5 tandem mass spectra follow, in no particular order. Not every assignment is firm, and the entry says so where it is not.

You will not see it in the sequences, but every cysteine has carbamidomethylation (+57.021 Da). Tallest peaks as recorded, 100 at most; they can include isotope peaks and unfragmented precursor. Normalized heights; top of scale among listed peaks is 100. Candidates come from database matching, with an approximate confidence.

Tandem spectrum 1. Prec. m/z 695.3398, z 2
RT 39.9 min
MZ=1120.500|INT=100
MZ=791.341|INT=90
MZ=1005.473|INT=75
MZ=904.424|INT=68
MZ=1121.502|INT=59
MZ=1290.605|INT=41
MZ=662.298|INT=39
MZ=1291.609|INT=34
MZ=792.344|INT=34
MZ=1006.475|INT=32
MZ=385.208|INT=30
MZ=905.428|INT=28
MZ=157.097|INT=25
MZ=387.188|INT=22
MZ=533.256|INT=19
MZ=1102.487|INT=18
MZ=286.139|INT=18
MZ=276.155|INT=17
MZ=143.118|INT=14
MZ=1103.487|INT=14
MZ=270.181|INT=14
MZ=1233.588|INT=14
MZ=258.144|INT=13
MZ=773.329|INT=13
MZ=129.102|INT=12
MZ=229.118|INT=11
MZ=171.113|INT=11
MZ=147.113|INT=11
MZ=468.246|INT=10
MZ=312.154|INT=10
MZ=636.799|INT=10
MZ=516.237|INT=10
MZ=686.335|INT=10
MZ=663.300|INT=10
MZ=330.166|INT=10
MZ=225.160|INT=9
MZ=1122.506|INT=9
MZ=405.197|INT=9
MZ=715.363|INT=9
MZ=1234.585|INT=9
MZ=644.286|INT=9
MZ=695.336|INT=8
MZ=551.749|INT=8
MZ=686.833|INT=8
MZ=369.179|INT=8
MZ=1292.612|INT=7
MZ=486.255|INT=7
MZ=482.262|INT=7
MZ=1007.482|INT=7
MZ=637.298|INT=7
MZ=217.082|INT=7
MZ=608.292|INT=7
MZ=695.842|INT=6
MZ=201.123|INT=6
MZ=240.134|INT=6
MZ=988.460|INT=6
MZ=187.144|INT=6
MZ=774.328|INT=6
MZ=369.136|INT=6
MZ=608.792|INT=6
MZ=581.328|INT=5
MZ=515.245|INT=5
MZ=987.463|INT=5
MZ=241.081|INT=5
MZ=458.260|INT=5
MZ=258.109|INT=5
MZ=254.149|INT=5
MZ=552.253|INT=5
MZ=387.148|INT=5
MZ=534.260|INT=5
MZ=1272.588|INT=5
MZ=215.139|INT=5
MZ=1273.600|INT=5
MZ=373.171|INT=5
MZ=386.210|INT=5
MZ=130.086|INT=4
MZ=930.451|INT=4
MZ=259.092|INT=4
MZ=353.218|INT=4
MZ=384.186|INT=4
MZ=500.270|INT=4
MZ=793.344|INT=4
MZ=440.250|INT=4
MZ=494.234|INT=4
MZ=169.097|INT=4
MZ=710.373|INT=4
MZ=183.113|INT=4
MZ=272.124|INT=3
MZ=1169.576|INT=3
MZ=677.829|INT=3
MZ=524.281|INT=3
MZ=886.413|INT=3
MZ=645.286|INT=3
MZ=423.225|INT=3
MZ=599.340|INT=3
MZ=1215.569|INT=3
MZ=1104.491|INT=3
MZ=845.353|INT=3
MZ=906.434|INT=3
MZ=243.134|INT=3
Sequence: VGLDTLEEQEEK (99%)
Explained intensity: 91%
Peak identities:
a2 129.10
y1-NH3 130.09
int. GL-CO 143.12
y1 147.11
b2 157.10
int. GL 171.11
int. TL-CO 187.14
int. LD-CO 201.12
int. TL 215.14
int. DT 217.08
int. LD 229.12
int. EE-H2O 241.08
int. LE 243.13
int. EQ 258.11
y2-H2O 258.14
int. EE 259.09
b3 270.18
y2 276.16
int. GLD 286.14
int. LDT-H2O 312.15
int. LDT 330.17
b4 385.21
b4 M+1 386.21
int. EEQ 387.15
y3-H2O 387.19
y3 405.20
a5 458.26
b5-H2O 468.25
b5 486.26
y8-H2O++ 494.23
y4-H2O 515.25
y4 533.26
y4 M+1 534.26
y9-H2O++ 551.75
y9-H2O++ M+1 552.25
b6-H2O 581.33
b6 599.34
y10-H2O++ 608.29
y10-H2O++ M+1 608.79
y11-H2O++ 636.80
y11-H2O++ M+1 637.30
y5-H2O 644.29
y5-H2O M+1 645.29
y5 662.30
y5 M+1 663.30
parent-H2O++ 686.34
parent-H2O++ M+1 686.83
parent++ 695.34
parent++ M+1 695.84
b7-H2O 710.37
y6-H2O 773.33
y6-H2O M+1 774.33
y6 791.34
y6 M+1 792.34
y6 M+2 793.34
y7-H2O 886.41
y7 904.42
y7 M+1 905.43
y7 M+2 906.43
y8-H2O 987.46
y8-H2O M+1 988.46
y8 1005.47
y8 M+1 1006.48
y8 M+2 1007.48
y9-H2O 1102.49
y9-H2O M+1 1103.49
y9-H2O M+2 1104.49
y9 1120.50
y9 M+1 1121.50
y9 M+2 1122.51
y10-H2O 1215.57
y10 1233.59
y10 M+1 1234.59
y11-H2O 1272.59
y11-H2O M+1 1273.60
y11 1290.61
y11 M+1 1291.61
y11 M+2 1292.61

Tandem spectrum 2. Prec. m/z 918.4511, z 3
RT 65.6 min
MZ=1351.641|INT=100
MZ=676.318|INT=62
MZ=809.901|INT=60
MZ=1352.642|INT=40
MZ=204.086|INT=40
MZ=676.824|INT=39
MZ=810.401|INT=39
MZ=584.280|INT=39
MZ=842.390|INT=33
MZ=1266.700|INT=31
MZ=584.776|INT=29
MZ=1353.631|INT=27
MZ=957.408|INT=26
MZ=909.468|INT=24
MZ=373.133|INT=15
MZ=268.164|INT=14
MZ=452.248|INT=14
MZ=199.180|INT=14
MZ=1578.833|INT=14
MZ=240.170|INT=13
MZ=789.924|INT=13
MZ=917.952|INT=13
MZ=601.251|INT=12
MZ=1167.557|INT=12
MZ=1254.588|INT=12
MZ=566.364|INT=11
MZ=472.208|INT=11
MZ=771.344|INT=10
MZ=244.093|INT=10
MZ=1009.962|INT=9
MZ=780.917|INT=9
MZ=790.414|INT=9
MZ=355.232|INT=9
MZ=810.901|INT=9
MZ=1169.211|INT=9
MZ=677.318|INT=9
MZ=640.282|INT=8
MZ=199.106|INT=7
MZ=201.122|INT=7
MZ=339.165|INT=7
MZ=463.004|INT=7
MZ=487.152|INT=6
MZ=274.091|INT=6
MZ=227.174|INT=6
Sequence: YPKLLQDEFPGIPSPLDAAVECHR isolated at M+1 (45%) / YPKLLQ(+0.98)DEFPGIPSPLDAAVECHR (45%)
Peak identities (first sequence):
int. LL-CO 199.18
int. LL 227.17
int. QD 244.09
int. PGI 268.16
int. LLQ 355.23
int. QDE 373.13
int. PGIPS 452.25
y3 472.21
y10++ 584.28
y4 601.25
y12++ 676.32
y12++ M+1 676.82
y6 771.34
y15++ 809.90
y15++ M+1 810.40
y15++ M+2 810.90
y7 842.39
y8 957.41
y10 1167.56
y11 1254.59
y12 1351.64
y12 M+1 1352.64

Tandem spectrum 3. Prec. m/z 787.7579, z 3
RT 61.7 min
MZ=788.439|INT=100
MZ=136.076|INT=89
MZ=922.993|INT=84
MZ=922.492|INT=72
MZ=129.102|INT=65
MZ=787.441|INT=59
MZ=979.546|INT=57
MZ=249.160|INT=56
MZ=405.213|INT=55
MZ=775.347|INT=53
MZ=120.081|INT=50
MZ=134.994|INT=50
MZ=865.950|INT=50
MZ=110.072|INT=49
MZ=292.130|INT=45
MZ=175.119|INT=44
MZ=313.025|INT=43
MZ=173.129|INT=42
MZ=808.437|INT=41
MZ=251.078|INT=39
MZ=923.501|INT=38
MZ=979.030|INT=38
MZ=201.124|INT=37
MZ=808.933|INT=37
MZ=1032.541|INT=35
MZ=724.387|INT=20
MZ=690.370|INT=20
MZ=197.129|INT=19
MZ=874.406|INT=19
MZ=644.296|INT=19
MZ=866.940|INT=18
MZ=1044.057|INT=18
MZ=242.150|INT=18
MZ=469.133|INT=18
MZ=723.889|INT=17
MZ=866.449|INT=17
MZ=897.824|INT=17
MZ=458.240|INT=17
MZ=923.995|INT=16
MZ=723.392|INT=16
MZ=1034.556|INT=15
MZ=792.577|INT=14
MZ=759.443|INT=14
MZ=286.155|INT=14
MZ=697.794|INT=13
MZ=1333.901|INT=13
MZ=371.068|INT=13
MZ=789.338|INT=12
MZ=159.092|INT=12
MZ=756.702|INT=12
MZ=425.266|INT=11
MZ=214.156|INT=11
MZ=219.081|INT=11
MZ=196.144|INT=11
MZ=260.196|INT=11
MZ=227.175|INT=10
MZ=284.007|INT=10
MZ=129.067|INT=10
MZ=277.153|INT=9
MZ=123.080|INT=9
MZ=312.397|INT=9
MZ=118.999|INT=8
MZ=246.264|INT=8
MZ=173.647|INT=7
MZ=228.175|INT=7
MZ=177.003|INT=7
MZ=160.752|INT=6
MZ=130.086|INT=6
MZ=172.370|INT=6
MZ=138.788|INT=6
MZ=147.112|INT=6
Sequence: LYQILDGIHYLHANWVLHR (99%)
Explained intensity: 43%
Peak identities:
imm H 110.07
imm Y 136.08
imm W 159.09
y1 175.12
a2 249.16
b2 277.15
b3 405.21
y3 425.27
y11++ 723.39
y11++ M+1 723.89
y11++ M+2 724.39
y13++ 808.44
y13++ M+1 808.93
y14++ 865.95
y14++ M+1 866.45
y15++ 922.49
y15++ M+1 922.99
y15++ M+2 923.50
y15++ M+3 924.00
y16++ 979.03
y8 1032.54
y17-NH3++ 1034.56

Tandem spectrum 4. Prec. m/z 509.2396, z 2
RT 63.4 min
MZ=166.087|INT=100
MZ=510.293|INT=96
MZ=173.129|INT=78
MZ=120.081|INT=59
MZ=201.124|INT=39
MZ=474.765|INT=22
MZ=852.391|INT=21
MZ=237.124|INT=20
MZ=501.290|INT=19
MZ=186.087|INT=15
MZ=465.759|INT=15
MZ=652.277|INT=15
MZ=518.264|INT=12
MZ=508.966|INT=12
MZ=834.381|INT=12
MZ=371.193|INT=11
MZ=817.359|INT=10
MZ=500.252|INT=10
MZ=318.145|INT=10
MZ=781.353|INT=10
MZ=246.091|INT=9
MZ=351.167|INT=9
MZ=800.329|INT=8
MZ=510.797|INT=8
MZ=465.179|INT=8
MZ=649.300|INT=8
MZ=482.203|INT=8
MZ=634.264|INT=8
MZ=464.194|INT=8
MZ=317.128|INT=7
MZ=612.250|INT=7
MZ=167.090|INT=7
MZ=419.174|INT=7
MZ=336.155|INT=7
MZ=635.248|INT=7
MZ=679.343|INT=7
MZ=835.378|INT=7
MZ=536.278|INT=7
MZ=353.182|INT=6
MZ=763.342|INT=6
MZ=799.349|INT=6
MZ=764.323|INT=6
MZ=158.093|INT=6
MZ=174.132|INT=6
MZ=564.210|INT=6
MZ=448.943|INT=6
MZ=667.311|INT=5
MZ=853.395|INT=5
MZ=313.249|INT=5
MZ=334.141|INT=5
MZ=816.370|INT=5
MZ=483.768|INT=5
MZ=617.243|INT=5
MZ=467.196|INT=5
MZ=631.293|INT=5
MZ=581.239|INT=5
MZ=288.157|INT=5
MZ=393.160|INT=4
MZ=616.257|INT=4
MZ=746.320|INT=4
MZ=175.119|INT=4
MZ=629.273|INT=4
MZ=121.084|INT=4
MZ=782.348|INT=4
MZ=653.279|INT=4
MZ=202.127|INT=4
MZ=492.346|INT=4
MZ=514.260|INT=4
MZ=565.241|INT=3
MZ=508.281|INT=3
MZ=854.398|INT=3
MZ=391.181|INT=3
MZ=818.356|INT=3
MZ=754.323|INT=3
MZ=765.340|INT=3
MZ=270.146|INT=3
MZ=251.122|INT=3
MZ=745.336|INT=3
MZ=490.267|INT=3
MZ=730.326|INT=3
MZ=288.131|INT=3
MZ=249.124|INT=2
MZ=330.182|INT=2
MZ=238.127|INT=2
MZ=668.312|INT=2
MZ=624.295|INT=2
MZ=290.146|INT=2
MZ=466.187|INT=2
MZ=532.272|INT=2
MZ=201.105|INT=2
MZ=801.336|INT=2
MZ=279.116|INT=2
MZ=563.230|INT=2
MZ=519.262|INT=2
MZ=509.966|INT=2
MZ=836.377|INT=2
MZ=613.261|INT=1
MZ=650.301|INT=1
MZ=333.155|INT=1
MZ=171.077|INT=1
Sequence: SLSTFMNAF (99%)
Explained intensity: 64%
Peak identities:
imm F 120.08
imm F M+1 121.08
int. NA-CO 158.09
y1 166.09
y1 M+1 167.09
a2 173.13
a2 M+1 174.13
int. NA 186.09
b2 201.12
b2 M+1 202.13
y2 237.12
y2 M+1 238.13
int. MN 246.09
int. TF 249.12
int. FM-CO 251.12
b3-H2O 270.15
int. FM 279.12
b3 288.16
int. MNA 317.13
int. STF-H2O 318.15
y3-H2O 333.16
y3-NH3 334.14
int. STF 336.16
y3 351.17
b4-H2O 371.19
int. FMN 393.16
y4-H2O 464.19
y4-NH3 465.18
y4-NH3 M+1 466.19
int. STFM 467.20
y4 482.20
a5 508.28
b5-H2O 518.26
b5-H2O M+1 519.26
b5 536.28
y5-NH3 612.25
y5 629.27
b6-H2O 649.30
b6-H2O M+1 650.30
b6 667.31
b6 M+1 668.31
y6 730.33
b7-H2O 763.34
b7-NH3 764.32
b7 781.35
y7-H2O 799.35
y7-NH3 800.33
y7-NH3 M+1 801.34
y7 817.36
y7 M+1 818.36
b8-H2O 834.38
b8-H2O M+1 835.38
b8-H2O M+2 836.38
b8 852.39
b8 M+1 853.40
b8 M+2 854.40

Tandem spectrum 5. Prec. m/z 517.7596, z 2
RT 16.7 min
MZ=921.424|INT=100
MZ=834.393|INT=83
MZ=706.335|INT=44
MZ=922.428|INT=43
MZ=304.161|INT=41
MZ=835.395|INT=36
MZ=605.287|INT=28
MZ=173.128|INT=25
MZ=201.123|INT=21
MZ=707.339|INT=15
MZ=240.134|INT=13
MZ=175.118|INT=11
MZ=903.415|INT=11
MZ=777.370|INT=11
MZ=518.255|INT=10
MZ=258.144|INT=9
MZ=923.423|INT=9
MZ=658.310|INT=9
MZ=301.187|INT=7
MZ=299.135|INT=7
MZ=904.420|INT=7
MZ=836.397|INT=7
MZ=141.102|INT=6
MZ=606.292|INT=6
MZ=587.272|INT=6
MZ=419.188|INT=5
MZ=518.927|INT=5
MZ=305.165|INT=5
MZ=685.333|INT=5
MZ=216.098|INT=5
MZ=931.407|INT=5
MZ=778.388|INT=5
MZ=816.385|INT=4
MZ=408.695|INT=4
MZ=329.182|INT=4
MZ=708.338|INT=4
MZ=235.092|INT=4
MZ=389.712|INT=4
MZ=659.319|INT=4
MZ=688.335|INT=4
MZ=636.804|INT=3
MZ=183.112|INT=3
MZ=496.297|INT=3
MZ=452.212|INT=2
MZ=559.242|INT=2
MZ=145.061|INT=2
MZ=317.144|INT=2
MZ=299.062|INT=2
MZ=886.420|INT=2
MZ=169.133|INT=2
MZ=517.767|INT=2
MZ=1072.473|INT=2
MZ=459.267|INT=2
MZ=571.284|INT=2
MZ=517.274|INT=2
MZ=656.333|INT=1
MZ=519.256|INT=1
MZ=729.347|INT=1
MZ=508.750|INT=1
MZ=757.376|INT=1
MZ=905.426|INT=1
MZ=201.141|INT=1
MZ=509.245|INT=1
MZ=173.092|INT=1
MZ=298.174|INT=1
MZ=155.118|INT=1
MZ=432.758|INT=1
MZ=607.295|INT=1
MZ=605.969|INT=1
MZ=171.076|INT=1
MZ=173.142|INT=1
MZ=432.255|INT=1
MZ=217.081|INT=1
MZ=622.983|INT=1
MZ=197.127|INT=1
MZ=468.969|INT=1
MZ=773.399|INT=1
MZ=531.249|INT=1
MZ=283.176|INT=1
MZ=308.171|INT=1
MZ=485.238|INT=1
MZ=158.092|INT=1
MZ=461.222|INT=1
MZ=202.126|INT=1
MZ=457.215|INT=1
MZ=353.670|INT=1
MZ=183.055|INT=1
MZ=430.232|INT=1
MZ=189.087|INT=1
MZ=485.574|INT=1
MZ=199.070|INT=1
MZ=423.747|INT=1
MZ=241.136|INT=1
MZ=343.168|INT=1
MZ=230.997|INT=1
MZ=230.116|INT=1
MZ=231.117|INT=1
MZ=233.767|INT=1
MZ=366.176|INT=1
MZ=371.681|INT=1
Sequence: ISGATSVDQ(+0.98)R (99%)
Explained intensity: 83%
Peak identities:
int. SG 145.06
y1-NH3 158.09
int. TS-H2O 171.08
int. AT 173.09
a2 173.13
y1 175.12
b2-H2O 183.11
int. TS 189.09
b2 201.12
b2 M+1 202.13
int. SGA 216.10
b3-H2O 240.13
b3-H2O M+1 241.14
b3 258.14
a4 301.19
y2 304.16
y2 M+1 305.17
int. SGAT 317.14
b4 329.18
y6++ 353.67
y8-H2O++ 408.70
y3 419.19
b5 430.23
y9-H2O++ 452.21
parent-H2O++ 508.75
parent-NH3++ 509.25
y5-H2O 587.27
y5 605.29
y5 M+1 606.29
y5 M+2 607.30
y6 706.34
y6 M+1 707.34
y6 M+2 708.34
y7 777.37
y8-H2O 816.39
y8 834.39
y8 M+1 835.40
y8 M+2 836.40
y9-H2O 903.42
y9-H2O M+1 904.42
y9-H2O M+2 905.43
y9 921.42
y9 M+1 922.43
y9 M+2 923.42

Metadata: The origin of the sample is Homo sapiens. Fragmented using HCD.